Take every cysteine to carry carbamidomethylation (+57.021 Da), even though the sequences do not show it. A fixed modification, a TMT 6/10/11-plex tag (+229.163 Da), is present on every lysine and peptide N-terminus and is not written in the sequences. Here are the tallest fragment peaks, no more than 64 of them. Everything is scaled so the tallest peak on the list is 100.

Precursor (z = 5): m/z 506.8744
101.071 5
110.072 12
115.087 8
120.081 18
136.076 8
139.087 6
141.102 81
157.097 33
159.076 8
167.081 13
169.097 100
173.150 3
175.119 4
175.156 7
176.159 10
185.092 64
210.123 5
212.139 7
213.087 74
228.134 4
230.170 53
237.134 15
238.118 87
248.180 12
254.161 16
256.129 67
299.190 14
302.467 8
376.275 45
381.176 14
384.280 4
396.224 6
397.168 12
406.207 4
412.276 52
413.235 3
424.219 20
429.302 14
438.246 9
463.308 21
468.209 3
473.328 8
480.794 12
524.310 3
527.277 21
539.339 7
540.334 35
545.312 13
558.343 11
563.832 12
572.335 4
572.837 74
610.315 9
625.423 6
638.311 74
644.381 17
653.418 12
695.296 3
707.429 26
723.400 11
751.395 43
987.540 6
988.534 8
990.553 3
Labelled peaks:
376.275,y1
539.339,y2
707.429,y4
480.794,y6^2
524.310,y7^2
572.837,y8^2
397.168,b1
638.311,b3
751.395,b4
563.832,y8-H2O^2
412.276,b2-H3PO4
540.334,b3-H3PO4
653.418,b4-H3PO4
610.315,a3
723.400,a4
238.118,internal PAS-H2O
256.129,internal PAS
381.176,internal PAPD
424.219,internal PASPA
438.246,internal PSPR
101.071,imm Q
136.076,imm Y
230.170,tag ion
Top hit: S[Phospho]LQLPASPAPDPSPRPAYK (99%)
Formula: C106[13C]8H183N26[15N]2O34P | Theoretical neutral mass: 2529.3398 Da | Organism: Homo sapiens | Precursor neutral mass: 2529.336 Da | Order not shown by the fragments: L2-Q3, P5-D11, P14-R15, P16-A17

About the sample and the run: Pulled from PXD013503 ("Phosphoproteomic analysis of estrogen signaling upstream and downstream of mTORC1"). Species: Homo sapiens. Sample conditions: strain: MCF-7; material: cells; mixed conditions: estrogen; estrogen plus rapamycin. The spectra were recorded on Q Exactive.